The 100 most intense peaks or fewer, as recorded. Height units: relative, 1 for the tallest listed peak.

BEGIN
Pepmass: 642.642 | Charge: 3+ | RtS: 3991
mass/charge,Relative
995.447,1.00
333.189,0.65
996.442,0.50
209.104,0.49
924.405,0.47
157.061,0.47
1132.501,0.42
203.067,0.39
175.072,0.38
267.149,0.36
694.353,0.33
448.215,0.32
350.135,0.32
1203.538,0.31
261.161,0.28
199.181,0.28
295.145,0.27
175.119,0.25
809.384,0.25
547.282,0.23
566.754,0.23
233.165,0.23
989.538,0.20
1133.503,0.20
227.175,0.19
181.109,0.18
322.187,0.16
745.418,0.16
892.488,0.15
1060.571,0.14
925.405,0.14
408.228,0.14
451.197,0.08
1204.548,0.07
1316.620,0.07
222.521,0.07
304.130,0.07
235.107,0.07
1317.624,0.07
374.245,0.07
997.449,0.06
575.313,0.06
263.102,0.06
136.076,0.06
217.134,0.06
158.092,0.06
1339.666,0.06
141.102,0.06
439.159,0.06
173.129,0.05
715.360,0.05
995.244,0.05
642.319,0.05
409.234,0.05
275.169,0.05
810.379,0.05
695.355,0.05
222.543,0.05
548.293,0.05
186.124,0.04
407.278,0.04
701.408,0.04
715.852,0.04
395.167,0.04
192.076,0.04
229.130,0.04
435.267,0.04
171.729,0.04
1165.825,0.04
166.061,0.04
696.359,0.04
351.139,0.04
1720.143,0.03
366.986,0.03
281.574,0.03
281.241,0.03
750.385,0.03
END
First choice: SDFFLLAHADDFVDSAR, 99%
Theoretical neutral mass: 1924.8955 Da; Bonds covered: 14 of 16; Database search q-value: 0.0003; From protein: Eukaryotic translation initiation factor 3 subunit E (INT6, A0A8S9A3I4); Taxon: Sordaria macrospora; Residues the ladder does not order: S1-D2, S15-A16
Annotation:
175.119  y(1)
333.189  y(3)
448.215  y(4)
547.282  y(5)
694.353  y(6)
809.384  y(7)
924.405  y(8)
995.447  y(9)
1132.501  y(10)
566.754  y(10)++
1203.538  y(11)
1316.620  y(12)
715.360  y(13)++
203.067  b(2)
350.135  b(3)
158.092  y(1)-NH3
229.130  y(2)-NH3
175.072  a(2)
181.109  internal AH-CO
199.181  internal LL-CO
209.104  internal AH
227.175  internal LL
233.165  internal FL-CO
235.107  internal DF-CO
261.161  internal FL
263.102  internal DF
267.149  internal FF-CO
295.145  internal FF
322.187  internal LAH
374.245  internal FLL
395.167  internal AHAD
408.228  internal FFL
439.159  internal HADD
351.139  b(3) iso1
409.234  internal FFL iso1
695.355  y(6) iso1
696.359  y(6) iso2
925.405  y(8) iso1
996.442  y(9) iso1
997.449  y(9) iso2
1133.503  y(10) iso1
1204.548  y(11) iso1
1317.624  y(12) iso1

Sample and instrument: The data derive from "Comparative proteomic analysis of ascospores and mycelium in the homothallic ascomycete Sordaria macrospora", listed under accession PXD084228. Sample source (organism): Sordaria macrospora. Enzyme used for proteolysis: trypsin. Which instrument and fragmentation? Q Exactive HF and HCD.